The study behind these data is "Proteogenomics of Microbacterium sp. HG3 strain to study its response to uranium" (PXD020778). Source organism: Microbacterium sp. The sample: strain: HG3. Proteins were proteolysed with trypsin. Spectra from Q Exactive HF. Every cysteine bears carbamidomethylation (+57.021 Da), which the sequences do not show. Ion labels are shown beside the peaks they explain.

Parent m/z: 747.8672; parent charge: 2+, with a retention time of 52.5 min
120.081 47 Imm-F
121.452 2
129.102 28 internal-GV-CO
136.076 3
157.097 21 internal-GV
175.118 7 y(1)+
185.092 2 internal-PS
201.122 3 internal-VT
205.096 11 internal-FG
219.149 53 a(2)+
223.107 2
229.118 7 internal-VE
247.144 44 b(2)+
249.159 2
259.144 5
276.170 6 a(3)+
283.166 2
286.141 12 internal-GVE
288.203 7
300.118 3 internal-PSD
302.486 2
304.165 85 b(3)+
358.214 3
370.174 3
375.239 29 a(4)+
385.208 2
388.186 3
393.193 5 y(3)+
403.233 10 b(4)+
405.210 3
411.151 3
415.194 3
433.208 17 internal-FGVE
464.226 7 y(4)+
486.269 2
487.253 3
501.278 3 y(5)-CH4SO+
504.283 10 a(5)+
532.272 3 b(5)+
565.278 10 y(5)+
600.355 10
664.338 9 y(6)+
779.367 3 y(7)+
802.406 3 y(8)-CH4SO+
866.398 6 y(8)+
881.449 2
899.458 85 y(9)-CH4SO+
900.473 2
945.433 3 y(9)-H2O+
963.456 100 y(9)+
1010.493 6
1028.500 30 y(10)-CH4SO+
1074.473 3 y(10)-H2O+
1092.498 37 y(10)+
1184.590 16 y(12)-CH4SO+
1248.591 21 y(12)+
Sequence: VFGVEPSDVTAAM(+15.99)R
How sure: 0.99
Next best: none close
Molecular formula: C64H103N17O22S | Calculated mass: 1493.7184 Da | Mass error: +0.9 ppm | Intensity explained: 91%